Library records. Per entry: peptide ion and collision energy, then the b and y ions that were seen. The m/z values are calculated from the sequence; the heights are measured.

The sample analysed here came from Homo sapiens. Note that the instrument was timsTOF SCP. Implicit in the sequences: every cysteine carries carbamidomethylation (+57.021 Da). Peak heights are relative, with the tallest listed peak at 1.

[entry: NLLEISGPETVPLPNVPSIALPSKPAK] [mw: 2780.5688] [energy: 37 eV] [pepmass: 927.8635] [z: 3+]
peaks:
(554.84 1.00)(y11^2+) (1277.73 0.66)(y25^2+) (583.34 0.61)(b5) (470.26 0.60)(b4) (627.38 0.57)(y6)
(670.38 0.55)(b6) (1100.12 0.54)(y22^2+) (814.99 0.53)(y16^2+) (1028.10 0.53)(y20^2+) (727.40 0.48)(b7)
(709.92 0.41)(y14^2+) (1011.62 0.40)(y10) (341.22 0.39)(b3) (1056.61 0.38)(y21^2+) (1221.19 0.38)(y24^2+)
(1153.61 0.34)(b11) (740.47 0.22)(y7) (811.50 0.21)(y8) (1108.67 0.16)(y11)
END

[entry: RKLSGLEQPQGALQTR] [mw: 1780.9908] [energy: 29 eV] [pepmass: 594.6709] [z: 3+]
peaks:
(435.74 1.00)(y8^2+) (392.74 0.42)(b7^2+) (870.48 0.34)(y8) (542.34 0.29)(b5) (328.22 0.28)(b6^2+)
(387.22 0.27)(y7^2+) (456.77 0.27)(b8^2+) (773.43 0.25)(y7) (276.17 0.23)(y2) (597.83 0.23)(b11^2+)
(784.47 0.23)(b7) (517.31 0.23)(y4) (645.37 0.23)(y6) (569.32 0.20)(b10^2+) (404.23 0.19)(y3)
(505.29 0.19)(b9^2+) (912.53 0.17)(b8) (588.35 0.15)(y5) (655.42 0.14)(b6) (485.32 0.10)(b4)
END

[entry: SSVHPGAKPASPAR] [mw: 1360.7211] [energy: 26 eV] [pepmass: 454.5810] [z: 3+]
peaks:
(476.27 1.00)(y10^2+) (594.31 0.71)(b13^2+) (932.49 0.66)(b10) (544.80 0.63)(y11^2+) (430.24 0.58)(y4)
(594.34 0.56)(y12^2+)
END

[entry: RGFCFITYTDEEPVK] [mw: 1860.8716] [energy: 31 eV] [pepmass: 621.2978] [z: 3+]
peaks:
(573.77 1.00)(b9^2+) (668.30 0.98)(b5) (343.23 0.88)(y3) (441.72 0.82)(b7^2+) (716.35 0.75)(y6)
(490.73 0.71)(y8^2+) (817.39 0.70)(y7) (1081.50 0.49)(y9) (1194.59 0.44)(y10) (521.23 0.40)(b4)
(781.38 0.36)(b6) (882.43 0.36)(b7) (601.32 0.35)(y5) (472.28 0.29)(y4) (541.26 0.28)(y9^2+)
(980.46 0.12)(y8)
END

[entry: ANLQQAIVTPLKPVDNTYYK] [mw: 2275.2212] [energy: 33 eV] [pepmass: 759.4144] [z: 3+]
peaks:
(739.41 1.00)(b7) (825.96 0.93)(y14^2+) (555.29 0.92)(b5) (925.51 0.90)(y16^2+) (769.42 0.87)(y13^2+)
(500.24 0.83)(y8^2+) (299.17 0.78)(b3) (669.36 0.62)(y11^2+) (639.38 0.60)(b12^2+) (838.48 0.59)(b8)
(574.29 0.51)(y4) (939.53 0.50)(b9) (626.33 0.49)(b6) (719.88 0.49)(y12^2+) (473.24 0.48)(y3)
(564.29 0.47)(y9^2+) (861.48 0.46)(y15^2+) (989.54 0.42)(y17^2+) (427.23 0.41)(b4) (310.18 0.39)(y2)
(803.36 0.32)(y6) (1046.08 0.32)(y18^2+) (999.48 0.07)(y8) (1337.71 0.06)(y11)
END

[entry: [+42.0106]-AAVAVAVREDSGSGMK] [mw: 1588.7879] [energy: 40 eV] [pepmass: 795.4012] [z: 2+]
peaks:
(1312.65 1.00)(b14) (566.26 0.87)(y6) (681.29 0.86)(y7) (1024.54 0.83)(b10) (284.16 0.80)(b3)
(335.17 0.71)(y3) (479.23 0.71)(y5) (1065.50 0.71)(y10) (1306.64 0.68)(y13) (1136.54 0.64)(y11)
(1255.63 0.63)(b13) (355.20 0.51)(b4) (780.47 0.48)(b8) (525.30 0.44)(b6) (454.27 0.38)(b5)
(810.33 0.20)(y8)
END

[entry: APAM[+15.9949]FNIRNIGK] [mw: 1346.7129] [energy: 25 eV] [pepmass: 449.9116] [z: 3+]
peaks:
(481.28 1.00)(y8^2+) (590.32 0.91)(y10^2+) (516.26 0.89)(b9^2+) (554.80 0.80)(y9^2+) (961.56 0.71)(y8)
(648.28 0.65)(b6) (638.85 0.59)(y11^2+) (587.36 0.28)(y5)
END

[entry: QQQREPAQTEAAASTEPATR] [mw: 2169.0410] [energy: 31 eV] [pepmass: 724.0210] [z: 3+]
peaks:
(483.74 1.00)(b8^2+) (634.30 0.84)(b11^2+) (598.79 0.78)(b10^2+) (957.47 0.71)(y18^2+) (416.71 0.66)(y8^2+)
(748.86 0.66)(b14^2+) (666.82 0.59)(y13^2+) (534.27 0.52)(b9^2+) (419.71 0.52)(b7^2+) (444.26 0.51)(y4)
(669.82 0.50)(b12^2+) (705.34 0.49)(b13^2+) (602.79 0.49)(y12^2+) (674.35 0.45)(y6) (670.33 0.43)(b5)
(573.30 0.42)(y5) (903.45 0.40)(y9) (761.38 0.37)(y7) (1196.57 0.35)(b10) (750.87 0.34)(y15^2+)
(1021.50 0.34)(y19^2+) (541.28 0.34)(b4) (832.42 0.31)(y8) (863.90 0.31)(b16^2+) (966.48 0.28)(b8)
(838.42 0.25)(b7) (974.49 0.22)(y10) (1267.60 0.19)(b11) (385.18 0.16)(b3) (1204.58 0.15)(y12)
(702.34 0.11)(y14^2+) (815.39 0.05)(y16^2+)
END

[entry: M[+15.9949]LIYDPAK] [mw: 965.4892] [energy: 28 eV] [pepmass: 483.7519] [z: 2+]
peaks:
(593.29 1.00)(y5) (315.20 0.87)(y3) (374.21 0.80)(b3) (819.46 0.54)(y7) (706.38 0.51)(y6)
(261.13 0.45)(b2) (430.23 0.42)(y4) (218.15 0.38)(y2) (820.39 0.25)(b7) (652.30 0.18)(b5)
END

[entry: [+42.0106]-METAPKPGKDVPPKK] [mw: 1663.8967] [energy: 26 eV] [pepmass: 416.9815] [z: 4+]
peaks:
(469.31 1.00)(y4) (595.87 0.61)(y11^2+) (372.26 0.54)(y3) (854.41 0.49)(b8) (631.39 0.46)(y12^2+)
(275.21 0.40)(y2) (683.41 0.39)(y6) (483.29 0.37)(y9^2+) (811.50 0.36)(y7) (965.58 0.28)(y9)
END